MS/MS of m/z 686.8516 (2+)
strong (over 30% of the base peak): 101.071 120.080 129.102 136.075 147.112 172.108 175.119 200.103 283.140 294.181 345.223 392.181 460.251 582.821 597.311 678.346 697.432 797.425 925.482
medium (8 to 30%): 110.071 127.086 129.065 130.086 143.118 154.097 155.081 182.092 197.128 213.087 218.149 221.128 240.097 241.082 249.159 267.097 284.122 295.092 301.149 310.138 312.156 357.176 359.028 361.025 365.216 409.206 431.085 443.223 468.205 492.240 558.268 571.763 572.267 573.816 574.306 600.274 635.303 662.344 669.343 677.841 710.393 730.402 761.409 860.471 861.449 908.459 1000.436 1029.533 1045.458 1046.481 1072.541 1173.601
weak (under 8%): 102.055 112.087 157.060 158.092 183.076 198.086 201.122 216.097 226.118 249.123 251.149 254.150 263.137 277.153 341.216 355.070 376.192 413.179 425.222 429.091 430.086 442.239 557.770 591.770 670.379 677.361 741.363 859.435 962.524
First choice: QATFQSLHN[+0.9840]GLR (prob. 0.99)
PTMs: deamidation on N9
Error: -0.6 ppm
Matched intensity: 45%
Backbone bonds with an ion: 9 of 11
Protein: Death domain-containing protein CRADD (CRADD, P78560)
Residues: 174-185
Organism: Homo sapiens
Explained peaks:
345.223 → y3
120.080 → imm F
460.251 → y4
175.119 → y1
797.425 → y7
597.311 → y5
200.103 → b2
925.482 → y8
283.140 → b3-H2O
678.346 → precursor-H2O^2+ 13C
101.071 → a1
172.108 → a2
1173.601 → y10
677.841 → precursor-H2O^2+
1072.541 → y9
110.071 → imm H
710.393 → y6
182.092 → b2-H2O
221.128 → int(TF-CO)
301.149 → b3
558.268 → b5-H2O
443.223 → y4-NH3
908.459 → y8-NH3
284.122 → b3-NH3
201.122 → int(SL)
251.149 → int(LH)
112.087 → imm R-NH3
158.092 → y1-NH3
216.097 → int(QS)
249.123 → int(TF)
198.086 → int(QS-H2O)
183.076 → b2-NH3
442.239 → y4-H2O

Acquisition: The sample was obtained from Homo sapiens. Method used for fragmentation: HCD.